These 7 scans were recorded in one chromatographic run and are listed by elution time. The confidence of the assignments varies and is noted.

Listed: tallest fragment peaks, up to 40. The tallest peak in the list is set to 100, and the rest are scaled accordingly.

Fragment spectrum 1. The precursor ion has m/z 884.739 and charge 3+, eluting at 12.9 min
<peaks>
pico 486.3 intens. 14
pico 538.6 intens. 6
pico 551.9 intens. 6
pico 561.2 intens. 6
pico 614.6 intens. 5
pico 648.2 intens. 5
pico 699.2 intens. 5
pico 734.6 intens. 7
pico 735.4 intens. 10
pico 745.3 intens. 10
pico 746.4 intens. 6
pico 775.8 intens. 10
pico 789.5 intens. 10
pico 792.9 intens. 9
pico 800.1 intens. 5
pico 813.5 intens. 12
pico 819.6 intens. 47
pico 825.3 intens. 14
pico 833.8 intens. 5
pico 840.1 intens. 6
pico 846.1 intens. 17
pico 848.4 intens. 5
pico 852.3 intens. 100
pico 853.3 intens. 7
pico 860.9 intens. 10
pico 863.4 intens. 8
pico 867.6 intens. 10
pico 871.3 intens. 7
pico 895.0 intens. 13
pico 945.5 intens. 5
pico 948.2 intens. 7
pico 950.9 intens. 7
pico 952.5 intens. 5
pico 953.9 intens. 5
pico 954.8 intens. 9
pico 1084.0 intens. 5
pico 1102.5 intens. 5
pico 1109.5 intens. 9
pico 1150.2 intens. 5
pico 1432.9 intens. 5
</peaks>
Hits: {"[TMT6plex]-QQPYNNQGQQQNMESSGSQGGR": 0.90}
PTMs: a TMT 6/10/11-plex tag on the N-terminus
Elemental formula: C102[13C]4H167N36[15N]O41S
Backbone bonds with an ion: 8 of 21
Protein match: TATA-binding protein-associated factor 2N (TAF15, Q92804)
Residues: 80-101
Protein's organism: Homo sapiens
Peptide ends: one end was not made by the enzyme
Peak annotations: 486.3 b2 | 561.2 y6 | 735.4 y8 | 775.8 y15 2+ | 840.1 y16 2+ | 895.0 b13 2+ | 953.9 y18 2+ | 1084.0 y20 2+ | 1102.5 b7 | 1109.5 y11

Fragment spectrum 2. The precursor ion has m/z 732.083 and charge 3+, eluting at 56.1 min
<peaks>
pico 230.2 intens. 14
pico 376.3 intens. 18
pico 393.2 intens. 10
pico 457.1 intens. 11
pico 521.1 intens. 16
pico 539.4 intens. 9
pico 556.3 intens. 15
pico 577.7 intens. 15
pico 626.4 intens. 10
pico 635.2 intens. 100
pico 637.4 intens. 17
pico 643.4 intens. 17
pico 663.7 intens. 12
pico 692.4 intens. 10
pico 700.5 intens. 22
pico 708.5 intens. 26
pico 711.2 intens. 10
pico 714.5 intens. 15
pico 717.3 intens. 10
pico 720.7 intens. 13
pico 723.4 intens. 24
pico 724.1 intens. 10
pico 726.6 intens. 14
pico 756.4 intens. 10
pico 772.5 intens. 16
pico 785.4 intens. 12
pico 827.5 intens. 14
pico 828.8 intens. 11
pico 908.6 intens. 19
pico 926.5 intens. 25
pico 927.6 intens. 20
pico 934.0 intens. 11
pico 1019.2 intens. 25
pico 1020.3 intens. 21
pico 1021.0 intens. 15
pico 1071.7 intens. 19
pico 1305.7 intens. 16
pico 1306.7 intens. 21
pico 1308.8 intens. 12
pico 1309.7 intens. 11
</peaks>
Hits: {"[TMT6plex]-VK[TMT6plex]PEQLDGENSYK[TMT6plex]": 0.99}
PTMs: a TMT 6/10/11-plex tag on the N-terminus, a TMT 6/10/11-plex tag on K2 and a TMT 6/10/11-plex tag on K13
Elemental formula: C89[13C]12H163N20[15N]3O30
Backbone bonds with an ion: 7 of 12
Protein match: Ubiquitin carboxyl-terminal hydrolase 42 (USP42, Q9H9J4)
Residues: 278-290
Protein's organism: Homo sapiens
Peptide ends: one end was not made by the enzyme
Peak annotations: 376.3 y1 | 457.1 b4 2+ | 521.1 b5 2+ or y7 2+ | 539.4 y2 | 577.7 b6 2+ or y8 2+ | 626.4 y3 | 635.2 b7 2+ | 663.7 b8 2+ | 723.4 y4-NH3 | 785.4 b10 2+ | 828.8 b11 2+ | 926.5 y6 | 934.0 y12 2+

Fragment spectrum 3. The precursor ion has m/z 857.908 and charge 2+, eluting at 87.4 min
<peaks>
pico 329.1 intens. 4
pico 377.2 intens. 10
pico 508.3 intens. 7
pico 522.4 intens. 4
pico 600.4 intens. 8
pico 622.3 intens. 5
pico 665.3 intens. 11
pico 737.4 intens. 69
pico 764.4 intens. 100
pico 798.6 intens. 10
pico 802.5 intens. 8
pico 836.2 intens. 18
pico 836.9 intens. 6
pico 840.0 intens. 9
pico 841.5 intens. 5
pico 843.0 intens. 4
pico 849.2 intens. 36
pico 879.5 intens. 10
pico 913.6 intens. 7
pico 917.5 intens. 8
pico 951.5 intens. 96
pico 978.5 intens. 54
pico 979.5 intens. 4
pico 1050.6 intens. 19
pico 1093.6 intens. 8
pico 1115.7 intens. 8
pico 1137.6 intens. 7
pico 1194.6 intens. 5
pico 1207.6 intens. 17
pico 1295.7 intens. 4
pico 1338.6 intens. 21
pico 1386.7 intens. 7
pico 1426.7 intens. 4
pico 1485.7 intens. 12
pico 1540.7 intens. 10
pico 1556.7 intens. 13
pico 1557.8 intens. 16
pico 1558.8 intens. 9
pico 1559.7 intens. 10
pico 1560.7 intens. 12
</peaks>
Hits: {"[TMT6plex]-FMNDVDVSGTMNR": 0.99}
PTMs: a TMT 6/10/11-plex tag on the N-terminus
Elemental formula: C68[13C]4H116N19[15N]O24S2
Backbone bonds with an ion: 12 of 12
Protein match: Heat shock 70 kDa protein 4 (HSPA4, P34932)
Residues: 291-303
Protein's organism: Homo sapiens
Peptide ends: one end was not made by the enzyme
Peak annotations: 377.2 b1 | 508.3 b2 | 622.3 b3 | 665.3 y6 | 737.4 b4 | 764.4 y7 | 849.2 precursor-H2O 2+ | 879.5 y8 | 951.5 b6 | 978.5 y9 | 979.5 y9 isotope | 1050.6 b7 | 1093.6 y10 | 1137.6 b8 | 1194.6 b9 | 1207.6 y11 | 1295.7 b10 | 1338.6 y12 | 1426.7 b11 | 1540.7 b12

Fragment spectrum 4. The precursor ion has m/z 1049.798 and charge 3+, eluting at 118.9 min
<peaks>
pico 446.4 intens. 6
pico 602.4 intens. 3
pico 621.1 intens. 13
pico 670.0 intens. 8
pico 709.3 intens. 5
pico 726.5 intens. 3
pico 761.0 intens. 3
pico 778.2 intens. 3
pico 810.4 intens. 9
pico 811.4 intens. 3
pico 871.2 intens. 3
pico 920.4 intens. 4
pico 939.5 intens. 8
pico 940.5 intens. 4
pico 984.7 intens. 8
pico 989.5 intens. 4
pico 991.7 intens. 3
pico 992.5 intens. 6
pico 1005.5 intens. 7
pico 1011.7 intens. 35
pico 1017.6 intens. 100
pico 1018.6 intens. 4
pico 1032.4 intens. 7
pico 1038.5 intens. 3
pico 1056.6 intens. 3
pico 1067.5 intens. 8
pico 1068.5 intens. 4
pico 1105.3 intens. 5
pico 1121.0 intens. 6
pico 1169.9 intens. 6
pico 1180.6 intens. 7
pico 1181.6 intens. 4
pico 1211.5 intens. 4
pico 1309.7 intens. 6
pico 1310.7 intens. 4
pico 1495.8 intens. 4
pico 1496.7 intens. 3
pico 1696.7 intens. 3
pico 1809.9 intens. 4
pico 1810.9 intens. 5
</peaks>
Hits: {"[TMT6plex]-RFS[Phospho]SSDFSDLSNGEELQETC[Carbamidomethyl]SSSLR": 0.40, "[TMT6plex]-RFSS[Phospho]SDFSDLSNGEELQETC[Carbamidomethyl]SSSLR": 0.30, "[TMT6plex]-RFSSS[Phospho]DFSDLSNGEELQETC[Carbamidomethyl]SSSLR": 0.25}
Protein match: Nuclear autoantigen Sp-100 (SP100, P23497)
Residues: 449-473
Protein's organism: Homo sapiens
Peak annotations, taking the likeliest candidate: 446.4 b6-H3PO4 2+ | 602.4 b3-H3PO4 | 621.1 b9-H3PO4 2+ | 670.0 b9 2+ | 709.3 y6 | 726.5 b10 2+ | 778.2 b12-H3PO4 2+ | 810.4 y7 | 811.4 y7 isotope | 871.2 b14-H3PO4 2+ | 939.5 y8 | 940.5 y8 isotope | 984.7 b15 2+ | 989.5 b6 | 1017.6 precursor-H3PO4 3+ | 1038.5 b7-H3PO4 | 1067.5 y9 | 1068.5 y9 isotope | 1105.3 b17 2+ | 1121.0 b18-H3PO4 2+ | 1180.6 y10 | 1181.6 y10 isotope | 1309.7 y11 | 1310.7 y11 isotope | 1495.8 y13 | 1496.7 y13 isotope | 1696.7 y15 | 1809.9 y16

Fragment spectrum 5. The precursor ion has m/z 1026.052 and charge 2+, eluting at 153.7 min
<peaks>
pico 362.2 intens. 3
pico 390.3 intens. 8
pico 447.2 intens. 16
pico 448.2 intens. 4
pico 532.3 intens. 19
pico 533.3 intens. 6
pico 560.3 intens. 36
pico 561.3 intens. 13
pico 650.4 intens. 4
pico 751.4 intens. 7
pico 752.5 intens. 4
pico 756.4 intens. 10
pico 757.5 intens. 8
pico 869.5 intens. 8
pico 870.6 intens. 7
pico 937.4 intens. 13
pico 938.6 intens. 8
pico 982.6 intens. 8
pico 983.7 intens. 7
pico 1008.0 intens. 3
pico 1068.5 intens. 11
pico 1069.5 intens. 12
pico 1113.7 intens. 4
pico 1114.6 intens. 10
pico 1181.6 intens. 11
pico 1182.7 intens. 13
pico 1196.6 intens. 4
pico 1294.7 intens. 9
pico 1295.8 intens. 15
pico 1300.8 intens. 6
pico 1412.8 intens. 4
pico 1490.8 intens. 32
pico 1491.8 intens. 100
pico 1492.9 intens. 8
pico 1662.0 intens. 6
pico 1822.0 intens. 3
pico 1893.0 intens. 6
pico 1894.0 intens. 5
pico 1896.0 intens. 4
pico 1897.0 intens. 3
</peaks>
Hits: {"[TMT6plex]-C[Carbamidomethyl]GIPVIIMGETGC[Carbamidomethyl]GK[TMT6plex] with an M+1 precursor": 0.99}
PTMs: a TMT 6/10/11-plex tag on the N-terminus, carbamidomethylation on C1, carbamidomethylation on C13 and a TMT 6/10/11-plex tag on K15
Elemental formula: C82[13C]8H154N20[15N]2O25S3
Backbone bonds with an ion: 9 of 14
Protein match: E3 ubiquitin-protein ligase RNF213 (RNF213, Q63HN8)
Residues: 2412-2426
Protein's organism: Homo sapiens
Peak annotations: 362.2 a1 | 390.3 b1 | 447.2 b2 | 448.2 b2 isotope | 532.3 a3 | 560.3 b3 | 561.3 b3 isotope | 650.4 y4 | 751.4 y5 | 752.5 y5 isotope | 756.4 b5 | 869.5 b6 | 937.4 y7 | 938.6 y7 isotope | 982.6 b7 | 1068.5 y8 | 1113.7 b8 | 1181.6 y9 | 1294.7 y10 | 1490.8 y12

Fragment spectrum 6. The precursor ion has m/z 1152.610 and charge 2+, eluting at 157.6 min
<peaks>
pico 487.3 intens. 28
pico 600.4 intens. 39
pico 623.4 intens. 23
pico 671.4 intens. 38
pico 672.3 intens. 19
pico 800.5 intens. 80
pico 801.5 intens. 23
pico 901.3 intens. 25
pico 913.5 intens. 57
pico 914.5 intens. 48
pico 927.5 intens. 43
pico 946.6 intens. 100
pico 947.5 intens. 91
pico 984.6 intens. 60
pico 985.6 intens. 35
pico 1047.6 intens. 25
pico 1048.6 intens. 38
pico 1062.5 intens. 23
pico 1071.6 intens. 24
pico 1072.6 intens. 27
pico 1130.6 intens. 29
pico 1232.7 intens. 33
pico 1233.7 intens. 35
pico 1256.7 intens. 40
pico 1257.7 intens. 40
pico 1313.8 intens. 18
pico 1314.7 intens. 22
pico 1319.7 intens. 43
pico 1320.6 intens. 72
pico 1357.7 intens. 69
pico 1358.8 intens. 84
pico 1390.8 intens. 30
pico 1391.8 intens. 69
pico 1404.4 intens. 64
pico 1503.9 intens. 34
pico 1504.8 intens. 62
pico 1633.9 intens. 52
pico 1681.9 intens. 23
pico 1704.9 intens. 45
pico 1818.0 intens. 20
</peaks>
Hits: {"[TMT6plex]-EQLAELASGQTPPESFLTR with an M+1 precursor": 0.70, "[TMT6plex]-EQLAELASGQ[Deamidated]TPPESFLTR": 0.30}
Protein match: Kinesin-like protein KIF15 (KIF15, Q9NS87)
Residues: 389-407
Protein's organism: Homo sapiens
Peak annotations, taking the likeliest candidate: 487.3 b2 | 600.4 b3 | 623.4 y5 | 671.4 b4 | 672.3 b4 isotope | 800.5 b5 | 801.5 b5 isotope | 913.5 b6 | 946.6 y8 | 984.6 b7 | 985.6 b7 isotope | 1047.6 y9 | 1071.6 b8 | 1232.7 y11 | 1256.7 b10 | 1257.7 b10 isotope | 1319.7 y12 | 1357.7 b11 | 1390.8 y13 | 1503.9 y14

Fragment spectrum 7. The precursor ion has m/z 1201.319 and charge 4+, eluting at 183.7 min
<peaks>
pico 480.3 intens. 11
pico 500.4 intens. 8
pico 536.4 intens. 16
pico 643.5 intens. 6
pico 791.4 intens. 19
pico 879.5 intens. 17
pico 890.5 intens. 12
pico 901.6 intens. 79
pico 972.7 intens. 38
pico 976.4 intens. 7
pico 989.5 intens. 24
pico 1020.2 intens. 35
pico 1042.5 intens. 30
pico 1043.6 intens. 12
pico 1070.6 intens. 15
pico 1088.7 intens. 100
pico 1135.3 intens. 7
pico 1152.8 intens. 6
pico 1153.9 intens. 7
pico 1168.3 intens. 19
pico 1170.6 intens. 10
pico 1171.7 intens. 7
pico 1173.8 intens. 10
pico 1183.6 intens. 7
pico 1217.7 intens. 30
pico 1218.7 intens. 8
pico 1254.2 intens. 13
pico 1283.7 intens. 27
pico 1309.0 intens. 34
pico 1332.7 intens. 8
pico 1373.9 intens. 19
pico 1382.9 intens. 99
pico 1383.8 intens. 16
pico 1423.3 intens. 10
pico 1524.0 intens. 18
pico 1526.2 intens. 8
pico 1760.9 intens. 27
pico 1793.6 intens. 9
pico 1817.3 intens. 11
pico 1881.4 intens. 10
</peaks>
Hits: {"[TMT6plex]-EN[Deamidated]GLNAGLAFPTGC[Carbamidomethyl]SLNNC[Carbamidomethyl]AAHYTPNAGDTTVLQYDDIC[Carbamidomethyl]K[TMT6plex]": 0.50, "[TMT6plex]-ENGLN[Deamidated]AGLAFPTGC[Carbamidomethyl]SLNNC[Carbamidomethyl]AAHYTPNAGDTTVLQYDDIC[Carbamidomethyl]K[TMT6plex]": 0.30, "another sequence or form": 0.20}
Protein match: Methionine aminopeptidase 2 (METAP2, P50579)
Residues: 210-249
Protein's organism: Homo sapiens
Peak annotations, taking the likeliest candidate: 500.4 b8 2+ | 536.4 y2 | 879.5 y5 | 1020.2 y16 2+ | 1042.5 y6 | 1043.6 y6 isotope | 1070.6 b9 | 1170.6 y7 | 1171.7 y7 isotope | 1217.7 b10 | 1218.7 b10 isotope | 1283.7 y8 | 1373.9 b24-H2O 2+ | 1382.9 b24 2+ or y9 | 1524.0 b27 2+ | 1793.6 y30 2+ | 1817.3 b33 2+

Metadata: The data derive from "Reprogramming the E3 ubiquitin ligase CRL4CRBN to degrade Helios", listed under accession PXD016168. In terms of species, the sample is from Homo sapiens. Protein cleavage by trypsin. Measured on Orbitrap Fusion Lumos (CID). Low-resolution MS/MS; allow 0.5 m/z on fragment masses.